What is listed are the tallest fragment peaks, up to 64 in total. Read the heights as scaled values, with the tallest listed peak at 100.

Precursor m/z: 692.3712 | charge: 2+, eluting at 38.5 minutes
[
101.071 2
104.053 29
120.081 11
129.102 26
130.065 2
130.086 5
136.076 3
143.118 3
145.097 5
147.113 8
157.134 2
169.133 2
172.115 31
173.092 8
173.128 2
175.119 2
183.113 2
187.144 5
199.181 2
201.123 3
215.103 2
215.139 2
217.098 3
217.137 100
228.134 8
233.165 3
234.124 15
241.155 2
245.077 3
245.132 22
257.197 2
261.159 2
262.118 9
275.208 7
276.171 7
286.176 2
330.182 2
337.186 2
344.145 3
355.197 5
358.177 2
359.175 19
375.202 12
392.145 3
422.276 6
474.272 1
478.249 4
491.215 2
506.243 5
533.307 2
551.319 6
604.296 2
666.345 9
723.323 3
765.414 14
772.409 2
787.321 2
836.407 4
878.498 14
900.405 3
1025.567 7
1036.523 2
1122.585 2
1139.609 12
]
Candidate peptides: {"MINFLVDEFKK": "99%"}
Mods: none | Chemical formula: C65H102N14O17S | Monoisotopic mass: 1382.7268 Da | Bond coverage: 9 of 10 | Taxon: Aliivibrio salmonicida | Precursor neutral mass: 1382.728 Da | Residues the ladder does not order: M1-I2
Ion assignments: 104.053: imm(M), 120.081: imm(F), 129.102: y1-H2O, 130.086: y1-NH3, 147.113: y1, 215.103: internal VD, 217.137: a2, 228.134: internal IN, 233.165: internal FL-CO, 234.124: internal NF-CO, 245.077: internal DE, 245.132: b2, 257.197: y2-H2O, 261.159: internal FL, 262.118: internal NF, 275.208: y2, 276.171: internal FK, 344.145: internal VDE, 359.175: b3, 375.202: internal INF, 392.145: internal DEF, 422.276: y3, 474.272: internal NFLV, 478.249: a4, 491.215: internal VDEF, 506.243: b4, 533.307: y4-H2O, 551.319: y4, 666.345: y5, 765.414: y6, 878.498: y7, 1025.567: y8, 1122.585: y9-NH3, 1139.609: y9

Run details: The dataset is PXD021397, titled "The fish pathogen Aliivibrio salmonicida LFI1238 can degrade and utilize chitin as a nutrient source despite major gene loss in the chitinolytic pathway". The sample analysed here came from Aliivibrio salmonicida LFI1238. Recorded for this sample: strain: LFI1238; medium: minimal medium with 1% beta-chitin as sole carbon source; time: mid-exponential phase. The protease here was trypsin. Fragmentation by HCD; spectra measured on Q Exactive.